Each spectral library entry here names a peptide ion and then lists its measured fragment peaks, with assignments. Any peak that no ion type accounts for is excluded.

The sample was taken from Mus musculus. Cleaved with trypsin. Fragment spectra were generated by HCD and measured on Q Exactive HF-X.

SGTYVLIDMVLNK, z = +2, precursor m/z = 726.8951
[
• pic 104.053 / 163 immonium M
• pic 129.102 / 690 y1-H2O
• pic 130.087 / 162 y1-NH3
• pic 136.076 / 999 immonium Y
• pic 147.114 / 187 y1
• pic 261.158 / 159 y2
• pic 374.243 / 125 y3
• pic 459.229 / 105 IDMV internal
• pic 719.379 / 150 y6
• pic 832.464 / 226 y7
• pic 945.549 / 410 y8
]
Conf.: 99%

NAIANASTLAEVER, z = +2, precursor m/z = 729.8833
[
• pic 158.093 / 448 a2
• pic 175.120 / 193 y1
• pic 185.129 / 74 AI internal
• pic 186.088 / 916 b2
• pic 257.124 / 68 ANA internal
• pic 271.176 / 117 a3
• pic 281.161 / 73 b3-H2O
• pic 282.145 / 123 b3-NH3
• pic 299.172 / 999 b3
• pic 304.161 / 113 y2
• pic 370.209 / 155 b4
• pic 403.229 / 90 y3
• pic 467.225 / 79 b5-NH3
• pic 532.273 / 105 y4
• pic 538.266 / 107 b6-NH3
• pic 555.291 / 81 b6
• pic 603.311 / 211 y5
• pic 716.398 / 136 y6
• pic 817.443 / 228 y7
• pic 904.475 / 623 y8
• pic 975.513 / 312 y9
• pic 1089.554 / 536 y10
• pic 1143.566 / 93 y11-NH3
• pic 1160.593 / 969 y11
• pic 1273.676 / 110 y12
]
Conf.: 99%

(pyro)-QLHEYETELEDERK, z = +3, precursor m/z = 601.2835
[
• pic 102.055 / 762 immonium E
• pic 110.072 / 254 immonium H
• pic 129.103 / 311 y1-H2O
• pic 147.113 / 162 y1
• pic 303.214 / 161 y2
• pic 362.182 / 273 b3
• pic 395.209 / 433 y6++
• pic 432.257 / 553 y3
• pic 433.690 / 163 b7-H2O++
• pic 442.696 / 147 b7++
• pic 450.725 / 138 y7-H2O++
• pic 491.226 / 391 b4
• pic 498.211 / 154 b8-H2O++
• pic 510.256 / 145 y8++
• pic 526.574 / 206 y12+++
• pic 547.284 / 622 y4
• pic 595.278 / 323 precursor-H2O+++
• pic 654.288 / 318 b5
• pic 656.305 / 135 y10++
• pic 658.315 / 189 y5-H2O
• pic 676.327 / 999 y5
• pic 783.333 / 472 b6
• pic 789.414 / 693 y6
• pic 866.370 / 369 b7-H2O
• pic 884.380 / 215 b7
• pic 918.451 / 197 y7
• pic 995.413 / 244 b8-H2O
• pic 1013.425 / 420 b8
]
Conf.: 99%